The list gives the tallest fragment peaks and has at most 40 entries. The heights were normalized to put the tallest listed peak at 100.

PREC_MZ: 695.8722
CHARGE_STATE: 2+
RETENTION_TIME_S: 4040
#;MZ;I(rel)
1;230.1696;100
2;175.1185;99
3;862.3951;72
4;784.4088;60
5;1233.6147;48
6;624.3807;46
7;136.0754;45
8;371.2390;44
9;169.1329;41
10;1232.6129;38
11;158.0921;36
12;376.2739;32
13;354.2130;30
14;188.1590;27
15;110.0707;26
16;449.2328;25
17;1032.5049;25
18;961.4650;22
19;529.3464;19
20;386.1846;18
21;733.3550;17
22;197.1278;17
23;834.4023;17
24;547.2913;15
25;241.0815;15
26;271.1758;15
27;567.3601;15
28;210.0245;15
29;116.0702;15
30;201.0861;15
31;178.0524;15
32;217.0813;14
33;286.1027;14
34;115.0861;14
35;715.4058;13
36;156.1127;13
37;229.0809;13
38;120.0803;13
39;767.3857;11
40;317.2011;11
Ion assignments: 158.0921 y1-NH3 | 175.1185 y1 | 230.1696 whole tag | 271.1758 y2-NH3 | 317.2011 b1 | 529.3464 y5 | 547.2913 b3 | 715.4058 y7 | 733.3550 b5 | 834.4023 a6 | 862.3951 b6 | 961.4650 b7 | 1032.5049 b8
Possible identities:
1. (+229.16)-STEEGEVAALR (99%)
Modifications: a TMT 6/10/11-plex tag on the N-terminus | Elemental formula: C55[13C]4H100N15[15N]O22 | Theoretical neutral mass: 1389.7303 Da | Precursor mass error: -0.3 ppm | Cleavages seen: 8 of 10 | Precursor neutral mass: 1389.730 Da

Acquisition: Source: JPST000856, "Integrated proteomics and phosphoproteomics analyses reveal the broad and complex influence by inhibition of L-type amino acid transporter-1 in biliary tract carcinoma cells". The origin of the sample is Homo sapiens. The sample: strain: KKU-100; material: biliary tract cancer cells; extract: whole proteome. Cleaved with trypsin. The instrument used was Q Exactive.